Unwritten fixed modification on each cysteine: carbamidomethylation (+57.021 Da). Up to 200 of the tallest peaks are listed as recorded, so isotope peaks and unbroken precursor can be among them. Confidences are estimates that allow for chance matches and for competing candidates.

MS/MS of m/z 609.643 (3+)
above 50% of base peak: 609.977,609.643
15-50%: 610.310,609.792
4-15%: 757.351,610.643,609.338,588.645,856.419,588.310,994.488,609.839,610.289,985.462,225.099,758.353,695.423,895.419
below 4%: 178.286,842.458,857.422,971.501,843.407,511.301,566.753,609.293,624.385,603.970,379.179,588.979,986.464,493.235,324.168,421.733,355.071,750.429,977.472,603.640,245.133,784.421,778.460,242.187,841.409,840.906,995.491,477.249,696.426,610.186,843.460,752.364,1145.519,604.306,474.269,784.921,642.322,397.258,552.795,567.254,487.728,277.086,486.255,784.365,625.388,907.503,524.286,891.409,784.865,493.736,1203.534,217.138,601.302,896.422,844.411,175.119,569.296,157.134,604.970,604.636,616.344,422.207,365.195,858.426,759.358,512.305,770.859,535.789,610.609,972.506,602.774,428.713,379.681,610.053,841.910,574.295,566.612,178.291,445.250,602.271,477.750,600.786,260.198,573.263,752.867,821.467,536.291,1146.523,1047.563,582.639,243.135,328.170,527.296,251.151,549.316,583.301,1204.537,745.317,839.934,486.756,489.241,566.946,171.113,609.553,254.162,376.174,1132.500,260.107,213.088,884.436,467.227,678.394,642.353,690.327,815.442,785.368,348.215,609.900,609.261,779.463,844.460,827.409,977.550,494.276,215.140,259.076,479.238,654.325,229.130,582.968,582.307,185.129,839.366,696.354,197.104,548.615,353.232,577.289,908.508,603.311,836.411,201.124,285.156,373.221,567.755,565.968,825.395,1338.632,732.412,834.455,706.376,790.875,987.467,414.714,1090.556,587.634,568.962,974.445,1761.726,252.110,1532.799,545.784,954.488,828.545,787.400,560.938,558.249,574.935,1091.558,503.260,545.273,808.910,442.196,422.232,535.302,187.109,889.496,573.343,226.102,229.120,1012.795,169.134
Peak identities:
157.134 int. AI-28
185.129 int. AI
187.109 int. VS
201.124 int. VE-28
229.120 int. VE
242.187 y2-18
251.151 int. HI
252.110 int. NH
254.162 b2
259.076 int. EM[Oxidation]-18
260.198 y2
277.086 int. EM[Oxidation]
348.215 y6^2
353.232 b3
365.195 int. INH
379.179 b7^2
379.681 b7^2+i
397.258 y3
421.733 y7^2
422.232 y7^2+i
428.713 b8^2
477.249 y8-18^2
477.750 y8-18^2+i
486.255 y8^2
486.756 y8^2+i
493.235 b9^2
493.736 b9^2+i
494.276 y4-17
511.301 y4
512.305 y4+i
527.296 b5
535.789 y9^2
536.291 y9^2+i
566.753 b10^2
567.254 b10^2+i
567.755 b10^2+2i
588.310 prec-64^3
588.645 prec-64^3+i
588.979 prec-64^3+2i
602.271 b11^2
602.774 b11^2+i
603.640 prec-18^3
603.970 prec-18^3+i
604.306 prec-18^3+2i
604.636 prec-18^3+3i
609.643 prec^3
624.385 y5
625.388 y5+i
642.322 b6
678.394 y6-17
695.423 y6
696.426 y6+i
757.351 b7
758.353 b7+i
759.358 b7+2i
778.460 y7-64
779.463 y7-64+i
784.365 b14^2
784.865 b14^2+i
785.368 b14^2+2i
840.906 b15^2
841.409 b15^2+i
841.910 b15^2+2i
842.458 y7
843.460 y7+i
844.460 y7+2i
856.419 b8
857.422 b8+i
858.426 b8+2i
907.503 y8-64
908.508 y8-64+i
971.501 y8
972.506 y8+i
985.462 b9
986.464 b9+i
987.467 b9+2i
1132.500 b10
1203.534 b11
1204.537 b11+i
Proposed sequence: RPVSSDDVEM[Oxidation]AINHIK
Assignment confidence: 99%
Mods: oxidation on M10
Monoisotopic mass: 1825.8992 Da
Backbone bonds with an ion: 13 of 15
Protein: Transcriptional repressor NrdR (nrdR, P0A8D2)
Location: 77-92
Organism: Escherichia coli
Residues whose order the peaks leave open: R1-P2

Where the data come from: Species sampled: Escherichia coli. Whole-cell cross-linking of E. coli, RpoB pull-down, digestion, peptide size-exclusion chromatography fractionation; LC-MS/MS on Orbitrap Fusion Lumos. Conditions of this sample: fraction: peptide SEC fraction 10. Protein digestion was performed with trypsin. How were the spectra acquired? On Orbitrap Fusion Lumos, using HCD.